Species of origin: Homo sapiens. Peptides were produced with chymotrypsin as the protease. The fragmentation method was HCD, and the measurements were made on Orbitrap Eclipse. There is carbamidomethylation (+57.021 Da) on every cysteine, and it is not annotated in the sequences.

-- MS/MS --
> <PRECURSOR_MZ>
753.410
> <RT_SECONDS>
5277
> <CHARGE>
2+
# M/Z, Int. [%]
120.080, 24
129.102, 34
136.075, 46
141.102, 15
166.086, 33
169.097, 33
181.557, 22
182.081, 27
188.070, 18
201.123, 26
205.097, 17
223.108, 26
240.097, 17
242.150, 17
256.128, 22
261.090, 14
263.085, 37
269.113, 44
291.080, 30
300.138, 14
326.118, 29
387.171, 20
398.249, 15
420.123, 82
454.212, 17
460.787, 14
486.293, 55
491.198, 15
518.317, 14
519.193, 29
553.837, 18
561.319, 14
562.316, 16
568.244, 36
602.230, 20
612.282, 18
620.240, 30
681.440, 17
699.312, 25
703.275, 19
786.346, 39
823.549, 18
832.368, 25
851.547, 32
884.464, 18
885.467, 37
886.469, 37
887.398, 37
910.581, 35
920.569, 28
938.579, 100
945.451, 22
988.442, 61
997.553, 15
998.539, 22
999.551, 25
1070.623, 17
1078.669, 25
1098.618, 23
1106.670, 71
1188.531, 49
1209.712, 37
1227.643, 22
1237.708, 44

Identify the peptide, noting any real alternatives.
LQRIGIGLSPAMSY, 0.99

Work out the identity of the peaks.
136.075: immonium Y, 182.081: y(1), 242.150: b(2), 256.128: int(SPA), 269.113: y(2), 300.138: int(PAM), 387.171: int(SPAM), 398.249: b(3), 460.787: b(9)-H2O 2+, 518.317: b(10) 2+, 553.837: b(11) 2+, 568.244: y(5), 681.440: b(6), 823.549: a(8), 851.547: b(8), 910.581: a(9), 920.569: b(9)-H2O, 938.579: b(9), 1078.669: a(11), 1106.670: b(11), 1209.712: a(12), 1237.708: b(12)

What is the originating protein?
Metabotropic glutamate receptor 5 (GRM5, P41594), residues 646 to 659.

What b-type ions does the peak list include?
b2, b3, b6, b8, b9, b10, b11 and b12.

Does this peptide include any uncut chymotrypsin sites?
Missed cleavages: 2; C-terminal to L1 and L8.